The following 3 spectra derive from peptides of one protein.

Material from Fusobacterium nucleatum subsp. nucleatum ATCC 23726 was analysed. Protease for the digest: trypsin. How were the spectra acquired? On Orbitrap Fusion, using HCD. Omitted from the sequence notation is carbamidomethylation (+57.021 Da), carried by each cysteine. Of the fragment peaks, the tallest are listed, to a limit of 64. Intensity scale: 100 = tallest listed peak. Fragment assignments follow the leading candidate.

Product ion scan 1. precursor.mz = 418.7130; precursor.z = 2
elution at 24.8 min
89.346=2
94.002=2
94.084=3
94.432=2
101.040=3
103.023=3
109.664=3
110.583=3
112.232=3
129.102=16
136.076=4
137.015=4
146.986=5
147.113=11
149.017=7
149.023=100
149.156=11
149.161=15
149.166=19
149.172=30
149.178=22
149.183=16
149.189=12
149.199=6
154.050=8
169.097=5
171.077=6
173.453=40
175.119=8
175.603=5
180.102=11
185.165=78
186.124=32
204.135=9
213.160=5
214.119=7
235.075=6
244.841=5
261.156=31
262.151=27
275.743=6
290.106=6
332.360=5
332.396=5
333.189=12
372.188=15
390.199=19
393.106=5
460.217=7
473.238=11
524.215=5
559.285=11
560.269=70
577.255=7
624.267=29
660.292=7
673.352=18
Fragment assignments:
147.113  y1
204.135  y2
261.156  y3
390.199  y4
624.267  y6
213.160  b2
129.102  y1-H2O
186.124  y2-H2O
372.188  y4-H2O
473.238  y5-CH4SO
560.269  y6-CH4SO
673.352  y7-CH4SO
185.165  a2
Likeliest peptide: VISM(+15.99)EGGK 0.99

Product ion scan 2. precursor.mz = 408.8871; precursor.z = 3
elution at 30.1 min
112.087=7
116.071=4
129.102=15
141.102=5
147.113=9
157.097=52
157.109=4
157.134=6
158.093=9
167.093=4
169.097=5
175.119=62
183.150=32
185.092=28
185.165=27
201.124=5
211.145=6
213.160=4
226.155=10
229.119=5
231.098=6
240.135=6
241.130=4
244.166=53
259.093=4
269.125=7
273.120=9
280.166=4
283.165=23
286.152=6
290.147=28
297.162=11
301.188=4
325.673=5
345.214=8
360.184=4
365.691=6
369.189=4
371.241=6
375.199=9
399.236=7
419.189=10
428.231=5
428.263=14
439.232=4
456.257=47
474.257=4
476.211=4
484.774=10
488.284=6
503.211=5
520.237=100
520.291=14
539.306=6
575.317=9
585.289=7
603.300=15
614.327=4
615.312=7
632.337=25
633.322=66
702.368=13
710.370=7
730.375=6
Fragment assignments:
175.119  y1
375.199  y3
488.284  y4
575.317  y5
632.337  y6
286.152  b2
399.236  b3
456.257  b4
297.162  b5^2
325.673  b6^2
369.189  b7^2
157.109  y1-H2O
158.093  y1-NH3
614.327  y6-H2O
615.312  y6-NH3
269.125  b2-NH3
439.232  b4-NH3
360.184  b7-H2O^2
371.241  a3
428.263  a4
112.087  imm. R-NH3
Likeliest peptide: RELGHGSLAER 0.99
Another precursor seems to contribute: SPITEDR (2+), giving b2 185.092, y2 290.147, y3 419.189, y4 520.237, y5 633.322, y6 730.375

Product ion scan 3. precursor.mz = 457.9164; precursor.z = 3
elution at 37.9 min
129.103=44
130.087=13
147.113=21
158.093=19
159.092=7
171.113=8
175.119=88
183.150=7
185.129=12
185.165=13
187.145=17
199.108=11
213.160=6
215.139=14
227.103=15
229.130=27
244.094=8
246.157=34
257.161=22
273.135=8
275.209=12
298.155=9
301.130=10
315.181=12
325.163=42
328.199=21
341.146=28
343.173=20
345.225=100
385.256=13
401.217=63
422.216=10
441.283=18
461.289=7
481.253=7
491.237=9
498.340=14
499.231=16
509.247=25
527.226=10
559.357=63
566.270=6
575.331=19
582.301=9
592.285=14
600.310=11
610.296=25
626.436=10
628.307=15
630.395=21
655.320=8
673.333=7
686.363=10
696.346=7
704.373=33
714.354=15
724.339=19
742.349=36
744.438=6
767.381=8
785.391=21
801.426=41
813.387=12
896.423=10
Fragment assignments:
175.119  y1
246.157  y2
345.225  y3
559.357  y5
630.395  y6
744.438  y7
343.173  b3
628.307  b6
742.349  b7
813.387  b8
158.093  y1-NH3
229.130  y2-NH3
328.199  y3-NH3
441.283  y4-NH3
325.163  b3-H2O
422.216  b4-H2O
509.247  b5-H2O
610.296  b6-H2O
724.339  b7-H2O
896.423  b9-H2O
315.181  a3
600.310  a6
714.354  a7
785.391  a8
171.113  internal VA
185.165  internal LV-CO
187.145  internal TL-CO
213.160  internal LV
215.139  internal TL
Likeliest peptide: EGRPSTNATLVAR 0.99

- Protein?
  Polyribonucleotide nucleotidyltransferase (pnp, Q8RIA1).

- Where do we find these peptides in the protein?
  EGRPSTNATLVAR (85-97), RELGHGSLAER (412-422), VISMEGGK (688-695).

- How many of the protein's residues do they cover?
  Residues covered: 32; residues in the protein: 703; coverage: 5%.